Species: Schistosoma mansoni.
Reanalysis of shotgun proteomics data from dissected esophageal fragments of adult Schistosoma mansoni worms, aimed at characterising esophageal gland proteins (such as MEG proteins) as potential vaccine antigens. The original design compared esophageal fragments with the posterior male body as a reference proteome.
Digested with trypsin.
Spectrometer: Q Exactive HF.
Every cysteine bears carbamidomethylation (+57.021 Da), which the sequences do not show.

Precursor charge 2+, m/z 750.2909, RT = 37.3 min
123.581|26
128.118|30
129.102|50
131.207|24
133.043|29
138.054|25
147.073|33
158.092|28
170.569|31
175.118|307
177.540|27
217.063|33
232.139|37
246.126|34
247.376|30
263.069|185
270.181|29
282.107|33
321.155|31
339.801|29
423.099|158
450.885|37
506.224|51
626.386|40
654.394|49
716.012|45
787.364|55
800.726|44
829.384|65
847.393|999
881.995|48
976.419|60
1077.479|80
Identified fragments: 175.118 -> y1 +R | 506.224 -> y4 +SED | 847.393 -> y7 +PPF | 1077.479 -> y9 +TE | 263.069 -> b2 +M[Oxidation]D | 423.099 -> b3 +C | 158.092 -> y1-NH3 | 829.384 -> y7-H2O | 133.043 -> immonium C(cam)
Suggested sequence: M[Oxidation]DCTEPPFSEDR
Est. probability: 0.99
Formula: C60H90N16O25S2; Precursor mass error: -2.1 ppm; Share of listed intensity explained: 68%; Backbone bonds with an ion: 5 of 11; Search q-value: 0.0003; Measured neutral mass: 1498.567 Da